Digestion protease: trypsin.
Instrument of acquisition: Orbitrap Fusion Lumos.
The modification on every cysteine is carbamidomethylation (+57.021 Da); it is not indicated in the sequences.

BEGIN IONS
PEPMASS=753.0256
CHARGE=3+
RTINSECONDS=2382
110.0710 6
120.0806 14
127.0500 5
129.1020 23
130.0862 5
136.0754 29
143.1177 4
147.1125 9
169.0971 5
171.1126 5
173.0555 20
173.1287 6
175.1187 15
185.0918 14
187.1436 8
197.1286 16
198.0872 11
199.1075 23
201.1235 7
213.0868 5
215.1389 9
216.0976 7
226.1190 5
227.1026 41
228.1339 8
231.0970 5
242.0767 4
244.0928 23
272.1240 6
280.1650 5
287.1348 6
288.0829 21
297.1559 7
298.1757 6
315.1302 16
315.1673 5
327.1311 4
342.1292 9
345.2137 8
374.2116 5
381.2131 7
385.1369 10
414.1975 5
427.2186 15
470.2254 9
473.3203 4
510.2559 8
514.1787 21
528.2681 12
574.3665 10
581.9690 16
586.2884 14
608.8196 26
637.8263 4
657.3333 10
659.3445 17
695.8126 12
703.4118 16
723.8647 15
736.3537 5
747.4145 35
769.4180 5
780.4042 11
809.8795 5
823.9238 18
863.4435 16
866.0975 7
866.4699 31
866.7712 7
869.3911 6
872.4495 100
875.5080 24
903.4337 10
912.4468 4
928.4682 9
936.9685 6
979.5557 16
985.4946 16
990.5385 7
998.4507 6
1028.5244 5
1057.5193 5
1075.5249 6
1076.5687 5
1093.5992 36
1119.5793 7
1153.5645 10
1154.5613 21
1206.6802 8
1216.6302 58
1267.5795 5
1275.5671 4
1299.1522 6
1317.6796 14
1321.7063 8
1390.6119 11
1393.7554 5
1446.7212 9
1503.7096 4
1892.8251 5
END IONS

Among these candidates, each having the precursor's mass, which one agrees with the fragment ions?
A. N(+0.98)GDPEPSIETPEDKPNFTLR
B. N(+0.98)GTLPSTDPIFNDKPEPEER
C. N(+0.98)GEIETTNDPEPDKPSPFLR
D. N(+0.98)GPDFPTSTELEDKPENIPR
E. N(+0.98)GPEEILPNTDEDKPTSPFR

(A)
Matches among the b and y ions: 21 for A, 2 for B, 2 for C, 5 for D and 3 for E.

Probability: 95%
Annotated peaks: 175.1187 y1; 747.4145 y6; 374.2116 y6++; 875.5080 y7; 990.5385 y8; 1119.5793 y9; 1216.6302 y10; 608.8196 y10++; 1317.6796 y11; 659.3445 y11++; 1446.7212 y12; 723.8647 y12++; 780.4042 y13++; 823.9238 y14++; 872.4495 y15++; 936.9685 y16++; 985.4946 y17++; 657.3333 y17+++; 173.0555 b2; 288.0829 b3; 385.1369 b4; 514.1787 b5; 863.4435 y15-H2O++; 280.1650 int. PSI-H2O; 298.1757 int. PSI; 342.1292 int. DPE; 427.2186 int. EPSI; 470.2254 int. PEDK; 528.2681 int. PSIET; 120.0806 imm(F)